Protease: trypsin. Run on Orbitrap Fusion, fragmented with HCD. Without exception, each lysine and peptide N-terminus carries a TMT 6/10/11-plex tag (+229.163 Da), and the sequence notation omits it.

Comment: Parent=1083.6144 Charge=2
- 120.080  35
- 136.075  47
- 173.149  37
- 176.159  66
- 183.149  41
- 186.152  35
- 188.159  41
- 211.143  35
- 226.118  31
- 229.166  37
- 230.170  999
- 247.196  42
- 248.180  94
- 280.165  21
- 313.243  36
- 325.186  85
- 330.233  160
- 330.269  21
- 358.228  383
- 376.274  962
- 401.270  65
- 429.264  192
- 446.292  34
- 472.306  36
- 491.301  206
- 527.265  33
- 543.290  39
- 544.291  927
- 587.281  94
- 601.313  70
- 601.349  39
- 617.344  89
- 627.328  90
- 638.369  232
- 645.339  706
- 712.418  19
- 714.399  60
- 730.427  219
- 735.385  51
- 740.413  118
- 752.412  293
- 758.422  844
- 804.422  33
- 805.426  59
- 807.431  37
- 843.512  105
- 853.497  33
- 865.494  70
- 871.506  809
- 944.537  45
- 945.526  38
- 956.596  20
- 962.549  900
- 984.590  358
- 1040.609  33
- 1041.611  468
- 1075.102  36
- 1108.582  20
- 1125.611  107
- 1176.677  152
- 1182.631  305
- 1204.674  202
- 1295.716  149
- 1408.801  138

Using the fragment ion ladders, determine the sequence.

Precursor m/z = 1083.6144, charge = 2+, neutral mass = 2165.214 Da.

y series, reading in from the C-terminus, initial value water plus a proton (19.018):
y1 376.274: +357.256 = K(+229.16)
y2 491.301: +115.027 = D
y3 638.369: +147.068 = F
y4 752.412: +114.043 = N
y5 865.494: +113.082 = L/I
y6 962.549: +97.055 = P
y7 1125.611: +163.062 = Y
y8 1182.631: +57.020 = G
y9 1295.716: +113.085 = L/I
y10 1408.801: +113.085 = L/I
Spacing between the final y ion and MH+: 757.42 = residues left unassigned

We read the b series from the N-terminus, starting from a proton (1.007):
b1 358.228: +357.221 = Q with the terminal +229.16
b2 429.264: +71.036 = A
b3 544.291: +115.027 = D
b4 645.339: +101.048 = T
b5 758.422: +113.083 = L/I
b6 871.506: +113.084 = L/I
b7 984.590: +113.084 = L/I
b8 1041.611: +57.021 = G
b9 1204.674: +163.063 = Y

Match: QADTILLGYPLNFDK, calculated mass 2165.214 Da. These steps cannot tell L from I.

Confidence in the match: very strong
Explained peaks: 120.080 Imm-F, 136.075 Imm-Y, 183.149 int(PL-CO), 211.143 int(PL), 230.170 intact tag, 325.186 int(PLN), 330.233 a1+, 358.228 b1+, 376.274 y1+, 401.270 a2+, 429.264 b2+, 491.301 y2+, 527.265 b3-NH3+, 544.291 b3+, 587.281 int(PLNFD), 617.344 a4+, 627.328 b4-H2O+, 638.369 y3+, 645.339 b4+, 730.427 a5+, 735.385 y4-NH3+, 740.413 b5-H2O+, 752.412 y4+, 758.422 b5+, 843.512 a6+, 853.497 b6-H2O+, 865.494 y5+, 871.506 b6+, 944.537 y6-H2O+, 945.526 y6-NH3+, 956.596 a7+, 962.549 y6+, 984.590 b7+, 1041.611 b8+, 1075.102 p-NH3++, 1108.582 y7-NH3+, 1125.611 y7+, 1176.677 a9+, 1182.631 y8+, 1204.674 b9+, 1295.716 y9+, 1408.801 y10+